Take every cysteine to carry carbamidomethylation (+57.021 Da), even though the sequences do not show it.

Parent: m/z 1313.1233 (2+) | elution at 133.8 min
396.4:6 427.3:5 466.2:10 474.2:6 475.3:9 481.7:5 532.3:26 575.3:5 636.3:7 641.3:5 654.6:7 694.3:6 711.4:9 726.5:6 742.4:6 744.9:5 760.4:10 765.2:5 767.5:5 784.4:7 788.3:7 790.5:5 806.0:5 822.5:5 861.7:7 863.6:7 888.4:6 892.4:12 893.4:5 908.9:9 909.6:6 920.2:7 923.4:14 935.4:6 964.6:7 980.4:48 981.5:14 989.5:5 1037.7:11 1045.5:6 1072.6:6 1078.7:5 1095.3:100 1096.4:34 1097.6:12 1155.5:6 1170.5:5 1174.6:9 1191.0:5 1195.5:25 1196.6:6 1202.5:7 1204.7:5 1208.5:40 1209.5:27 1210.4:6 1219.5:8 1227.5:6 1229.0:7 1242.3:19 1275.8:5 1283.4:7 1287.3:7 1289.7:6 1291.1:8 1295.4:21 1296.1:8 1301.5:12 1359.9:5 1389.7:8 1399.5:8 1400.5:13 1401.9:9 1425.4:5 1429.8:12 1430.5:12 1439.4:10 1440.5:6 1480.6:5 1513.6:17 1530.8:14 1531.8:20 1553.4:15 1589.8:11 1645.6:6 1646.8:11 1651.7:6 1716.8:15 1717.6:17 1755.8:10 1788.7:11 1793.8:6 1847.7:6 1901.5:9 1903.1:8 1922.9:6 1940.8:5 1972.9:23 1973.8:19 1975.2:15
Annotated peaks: 475.3 is y5, 532.3 is y6 +G, 760.4 is y8 +EV, 923.4 is y9 +Y, 980.4 is y10 +G, 1095.3 is y11 +N(+0.98), 1208.5 is y12 +I, 1716.8 is y16, 1972.9 is y19 +ANA, 1242.3 is y24++, 909.6 is b10, 1072.6 is b11 +Y, 1530.8 is b15, 1645.6 is b16 +N(+0.98), 742.4 is y8-H2O, 1289.7 is y13-H2O, 466.2 is b5-NH3, 636.3 is b7-NH3, 892.4 is b10-NH3, 1170.5 is b12-NH3, 1301.5 is b13-NH3, 1399.5 is b14-H2O, 1400.5 is b14-NH3, 1513.6 is b15-NH3, 1847.7 is b18-H2O, 893.4 is b10-NH3 M+1, 981.5 is y10 M+1, 1096.4 is y11 M+1, 1209.5 is y12 M+1, 1717.6 is y16 M+1, 1973.8 is y19 M+1
Leading candidate: AAPENAVANAYDMVIN(+0.98)GYEVGGGSVR
Certainty: near certain
Modifications: deamidation on N16; Chemical formula: C112H173N31O40S; Monoisotopic mass: 2624.2177 Da; Error: +5.5 ppm; Explained intensity: 51%; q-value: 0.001; Protein match: Aspartate--tRNA ligase (aspS, Q8XCI7); Position in protein: 464-489; Taxon: Escherichia coli; Observed mass: 2624.232 Da; Residues the ladder does not order: P3-V7, A8-A10, D12-V14, E19-V20, G22-R26

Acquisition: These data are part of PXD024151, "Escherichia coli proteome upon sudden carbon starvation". Sample: Escherichia coli. Recorded for this sample: material: cells. The digestion used trypsin. Acquisition: CID on LTQ Orbitrap Elite. Low-resolution MS/MS; allow 0.5 m/z on fragment masses.